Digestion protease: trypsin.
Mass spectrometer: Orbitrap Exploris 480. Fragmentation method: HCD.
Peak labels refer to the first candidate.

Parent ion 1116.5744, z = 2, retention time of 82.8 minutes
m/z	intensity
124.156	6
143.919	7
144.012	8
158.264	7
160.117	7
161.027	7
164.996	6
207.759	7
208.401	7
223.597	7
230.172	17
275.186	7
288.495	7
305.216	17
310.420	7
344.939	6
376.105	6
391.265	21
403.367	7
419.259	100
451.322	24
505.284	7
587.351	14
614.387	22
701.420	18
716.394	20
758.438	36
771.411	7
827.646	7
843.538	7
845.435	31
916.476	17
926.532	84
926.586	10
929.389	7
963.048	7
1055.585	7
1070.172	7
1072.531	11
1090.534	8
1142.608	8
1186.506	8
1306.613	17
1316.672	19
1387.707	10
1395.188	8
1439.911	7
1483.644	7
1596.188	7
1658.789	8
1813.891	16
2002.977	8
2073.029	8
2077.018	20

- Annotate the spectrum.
  451.322 y1 +K[TMTpro]
614.387 y2 +Y
701.420 y3 +S
758.438 y4 +G
926.532 y6 +PA
1142.608 y8 +SE
1316.672 y10 +SS
1387.707 y11 +A
1813.891 y15
419.259 b1 +[TMTpro]-N
587.351 b3 +PA
716.394 b4 +E
845.435 b5 +E
916.476 b6 +A
1090.534 b8 +SS
1306.613 b10 +SE
1072.531 b8-H2O
391.265 a1
305.216 intact tag

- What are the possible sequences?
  {"[TMTpro]-NPAEEASSSEPAGSYK[TMTpro]": "99%"}

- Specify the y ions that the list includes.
  y1, y2, y3, y4, y6, y8, y10, y11 and y15.

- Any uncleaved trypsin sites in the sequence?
  No missed sites.

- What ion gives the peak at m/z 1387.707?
  The peak at m/z 1387.707 is y11: the last 11 residues (ASSSEPAGSYK), charge 1+.